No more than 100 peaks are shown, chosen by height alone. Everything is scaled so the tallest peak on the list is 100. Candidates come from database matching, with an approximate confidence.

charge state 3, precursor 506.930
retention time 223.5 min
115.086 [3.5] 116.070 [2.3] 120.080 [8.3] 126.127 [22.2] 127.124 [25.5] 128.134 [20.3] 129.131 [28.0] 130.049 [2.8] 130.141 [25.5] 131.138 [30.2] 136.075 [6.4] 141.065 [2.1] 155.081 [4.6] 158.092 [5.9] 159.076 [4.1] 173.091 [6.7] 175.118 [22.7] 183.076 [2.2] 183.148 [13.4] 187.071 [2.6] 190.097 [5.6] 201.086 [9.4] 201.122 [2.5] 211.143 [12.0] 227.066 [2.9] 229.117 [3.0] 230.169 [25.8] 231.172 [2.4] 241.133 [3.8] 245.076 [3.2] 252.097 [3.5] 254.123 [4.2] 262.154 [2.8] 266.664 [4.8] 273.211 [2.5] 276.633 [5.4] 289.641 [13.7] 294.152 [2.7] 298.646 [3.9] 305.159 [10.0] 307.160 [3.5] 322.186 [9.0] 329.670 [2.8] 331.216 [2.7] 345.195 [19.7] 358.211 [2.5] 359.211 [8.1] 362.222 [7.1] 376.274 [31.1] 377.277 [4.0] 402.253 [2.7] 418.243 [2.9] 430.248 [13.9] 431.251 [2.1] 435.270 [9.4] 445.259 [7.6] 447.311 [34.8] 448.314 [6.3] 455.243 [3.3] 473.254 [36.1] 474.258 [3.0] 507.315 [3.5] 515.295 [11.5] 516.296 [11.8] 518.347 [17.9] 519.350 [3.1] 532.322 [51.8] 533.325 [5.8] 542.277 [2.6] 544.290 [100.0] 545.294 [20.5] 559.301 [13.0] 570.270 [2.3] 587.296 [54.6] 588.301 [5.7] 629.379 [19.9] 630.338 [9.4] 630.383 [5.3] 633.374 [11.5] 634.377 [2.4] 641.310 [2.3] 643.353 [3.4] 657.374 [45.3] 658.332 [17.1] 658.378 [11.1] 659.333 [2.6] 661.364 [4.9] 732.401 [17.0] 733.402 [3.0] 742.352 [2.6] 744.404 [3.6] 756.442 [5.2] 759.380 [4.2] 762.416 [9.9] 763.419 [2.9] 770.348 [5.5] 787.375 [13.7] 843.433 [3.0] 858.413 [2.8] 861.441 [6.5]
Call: [TMT6plex]-DQNAEAEPLFR (near certain)
Molecular formula: C63[13C]4H104N17[15N]O22
Theoretical neutral mass: 1517.7677 Da
Share of listed intensity explained: 52%
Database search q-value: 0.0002
Protein: Uncharacterized protein (CHLRE_12g495250v5, A0A2K3D212)
Protein positions: 646-656
Taxon: Chlamydomonas reinhardtii
Measured neutral mass: 1517.768 Da
Marked peaks:
120.080 → Imm-F
126.127 → tag reporter
127.124 → tag reporter
128.134 → tag reporter
129.131 → tag reporter
130.141 → tag reporter
131.138 → tag reporter
158.092 → y1-NH3
175.118 → y1
230.169 → cleaved tag
231.172 → cleaved tag M+1
266.664 → y4^2
305.159 → y2-NH3
322.186 → y2
345.195 → b1
358.211 → int(PLF)
418.243 → y3-NH3
435.270 → y3
445.259 → a2
455.243 → b2-H2O
473.254 → b2
474.258 → b2 M+1
515.295 → y4-NH3
532.322 → y4
533.325 → y4 M+1
559.301 → a3
570.270 → b3-NH3
587.296 → b3
588.301 → b3 M+1
630.338 → a4
641.310 → b4-NH3
643.353 → y5-H2O
658.332 → b4
659.333 → b4 M+1
661.364 → y5
732.401 → y6
733.402 → y6 M+1
759.380 → a5
770.348 → b5-NH3
787.375 → b5
843.433 → y7-H2O
858.413 → b6
861.441 → y7
Apparently also in the isolation window: [TMT6plex]-EANIVEDAAK[TMT6plex], 3+, precursor 506.62. Ions: y1 376.274, b2 430.248, y2 447.311, y3 518.347, b3 544.290, y4 633.374, b4 657.374, b5 756.442, y5 762.416

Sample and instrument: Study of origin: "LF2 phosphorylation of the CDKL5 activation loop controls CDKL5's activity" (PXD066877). The sample was taken from Chlamydomonas reinhardtii. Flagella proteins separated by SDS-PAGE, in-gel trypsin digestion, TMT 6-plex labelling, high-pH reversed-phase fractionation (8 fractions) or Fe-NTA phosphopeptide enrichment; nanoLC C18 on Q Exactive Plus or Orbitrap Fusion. Conditions of this sample: method: TMT 6-plex, Q Exactive Plus. Digestion enzyme: trypsin. The spectra were recorded with HCD fragmentation.